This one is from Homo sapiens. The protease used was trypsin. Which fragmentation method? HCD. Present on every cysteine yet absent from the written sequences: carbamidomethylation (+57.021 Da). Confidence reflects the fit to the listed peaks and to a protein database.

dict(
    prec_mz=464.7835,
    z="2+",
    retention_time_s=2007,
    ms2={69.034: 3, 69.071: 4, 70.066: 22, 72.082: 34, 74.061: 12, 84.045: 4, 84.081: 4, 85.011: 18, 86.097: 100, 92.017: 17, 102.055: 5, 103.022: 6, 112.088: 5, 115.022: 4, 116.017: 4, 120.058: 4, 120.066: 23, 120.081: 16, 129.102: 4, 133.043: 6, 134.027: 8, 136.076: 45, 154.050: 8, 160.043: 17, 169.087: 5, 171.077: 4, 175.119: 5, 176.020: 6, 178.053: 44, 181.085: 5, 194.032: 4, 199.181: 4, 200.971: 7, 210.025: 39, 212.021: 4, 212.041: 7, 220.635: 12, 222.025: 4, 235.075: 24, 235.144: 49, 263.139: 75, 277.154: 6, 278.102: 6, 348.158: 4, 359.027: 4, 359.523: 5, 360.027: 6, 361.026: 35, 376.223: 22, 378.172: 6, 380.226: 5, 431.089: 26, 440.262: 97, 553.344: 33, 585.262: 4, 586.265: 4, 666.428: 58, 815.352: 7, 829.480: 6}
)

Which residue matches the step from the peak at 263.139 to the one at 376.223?
Gap 113.084: leucine or isoleucine (L/I), residue mass 113.084.

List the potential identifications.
{"VYLLPPAR": "95%"}

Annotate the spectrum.
70.066 (immonium P); 72.082 (immonium V); 86.097 (immonium L/I); 112.088 (immonium R-NH3); 136.076 (immonium Y); 175.119 (y(1)); 220.635 (y(4)^2+); 235.144 (a(2)); 263.139 (b(2)); 277.154 (internal YL); 376.223 (b(3)); 440.262 (y(4)); 553.344 (y(5)); 666.428 (y(6))

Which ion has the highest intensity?
m/z 86.097 is assigned as immonium L/I, that is, the immonium ion of leucine or isoleucine.